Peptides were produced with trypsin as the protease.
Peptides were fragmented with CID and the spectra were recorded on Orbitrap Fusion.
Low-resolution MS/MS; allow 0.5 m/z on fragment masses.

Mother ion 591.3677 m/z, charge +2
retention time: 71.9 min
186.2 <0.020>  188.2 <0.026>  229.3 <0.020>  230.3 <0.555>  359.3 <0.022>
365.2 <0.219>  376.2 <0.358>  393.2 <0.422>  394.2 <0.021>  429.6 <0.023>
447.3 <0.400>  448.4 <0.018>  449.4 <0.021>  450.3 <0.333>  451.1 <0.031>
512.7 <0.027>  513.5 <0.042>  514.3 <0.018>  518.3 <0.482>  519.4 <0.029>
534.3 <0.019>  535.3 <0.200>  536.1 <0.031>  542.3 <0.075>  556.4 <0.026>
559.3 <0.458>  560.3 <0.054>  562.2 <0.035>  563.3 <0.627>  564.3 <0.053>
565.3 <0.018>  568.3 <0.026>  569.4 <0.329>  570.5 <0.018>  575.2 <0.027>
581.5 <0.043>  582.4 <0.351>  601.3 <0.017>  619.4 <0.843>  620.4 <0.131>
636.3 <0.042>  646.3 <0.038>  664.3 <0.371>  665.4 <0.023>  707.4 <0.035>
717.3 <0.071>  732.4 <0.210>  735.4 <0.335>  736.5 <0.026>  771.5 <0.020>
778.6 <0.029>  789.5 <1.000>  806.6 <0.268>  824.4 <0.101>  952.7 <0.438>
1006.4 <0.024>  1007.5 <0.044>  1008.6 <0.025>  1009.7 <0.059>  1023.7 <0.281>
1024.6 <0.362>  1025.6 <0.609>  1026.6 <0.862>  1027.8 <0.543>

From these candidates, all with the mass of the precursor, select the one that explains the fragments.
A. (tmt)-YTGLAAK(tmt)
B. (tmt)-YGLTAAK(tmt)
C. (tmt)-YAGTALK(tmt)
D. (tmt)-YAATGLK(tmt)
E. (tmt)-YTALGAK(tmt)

(B)

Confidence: 99%
Matched peaks: 376.2 = y(1), 447.3 = y(2), 518.3 = y(3), 619.4 = y(4), 732.4 = y(5), 789.5 = y(6), 393.2 = b(1), 450.3 = b(2), 563.3 = b(3), 664.3 = b(4), 735.4 = b(5), 806.6 = b(6), 359.3 = y(1)-NH3, 601.3 = y(4)-H2O, 771.5 = y(6)-H2O, 717.3 = b(5)-H2O, 365.2 = a(1), 535.3 = a(3), 636.3 = a(4), 707.4 = a(5), 582.4 = precursor-H2O^2+, 394.2 = b(1) iso1, 448.4 = y(2) iso1, 451.1 = b(2) iso1, 519.4 = y(3) iso1, 564.3 = b(3) iso1, 620.4 = y(4) iso1, 665.4 = b(4) iso1, 736.5 = b(5) iso1